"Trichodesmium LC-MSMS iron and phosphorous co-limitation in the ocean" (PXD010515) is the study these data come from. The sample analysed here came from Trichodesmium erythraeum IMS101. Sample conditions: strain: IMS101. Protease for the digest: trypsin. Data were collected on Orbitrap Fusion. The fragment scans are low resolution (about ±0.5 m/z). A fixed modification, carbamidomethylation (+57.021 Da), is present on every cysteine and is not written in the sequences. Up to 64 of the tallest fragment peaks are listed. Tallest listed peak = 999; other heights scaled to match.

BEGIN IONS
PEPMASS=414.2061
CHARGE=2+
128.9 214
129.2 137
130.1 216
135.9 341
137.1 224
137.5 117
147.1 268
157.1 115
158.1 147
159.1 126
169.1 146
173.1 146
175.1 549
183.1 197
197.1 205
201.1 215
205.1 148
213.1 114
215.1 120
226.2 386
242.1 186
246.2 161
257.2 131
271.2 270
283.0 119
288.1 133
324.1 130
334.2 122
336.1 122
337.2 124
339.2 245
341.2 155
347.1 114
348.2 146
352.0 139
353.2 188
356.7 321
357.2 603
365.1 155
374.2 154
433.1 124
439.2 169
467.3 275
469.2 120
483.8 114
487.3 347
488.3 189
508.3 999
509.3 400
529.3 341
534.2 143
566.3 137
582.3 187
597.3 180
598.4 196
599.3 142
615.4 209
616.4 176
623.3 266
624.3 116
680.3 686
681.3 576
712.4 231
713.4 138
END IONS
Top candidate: FGDGYLR
Estimated confidence: confident
Alternatives: nothing close
Modifications: none
Elemental formula: C38H54N10O11
Calculated mass: 826.3974 Da
Precursor mass error: +0.4 ppm
Intensity explained: 26%
Cleavages seen: 5 of 6
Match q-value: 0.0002
Neutral mass: 826.398 Da
Order taken from the database: G4-Y5
Fragment annotation:
| m/z | ion |
|---|---|
| 135.9 | imm Y |
| 157.1 | y(1)-H2O |
| 175.1 | y(1) |
| 205.1 | b(2) |
| 288.1 | y(2) |
| 508.3 | y(4) |
| 509.3 | y(4) isotope |
| 623.3 | y(5) |
| 624.3 | y(5) isotope |
| 680.3 | y(6) |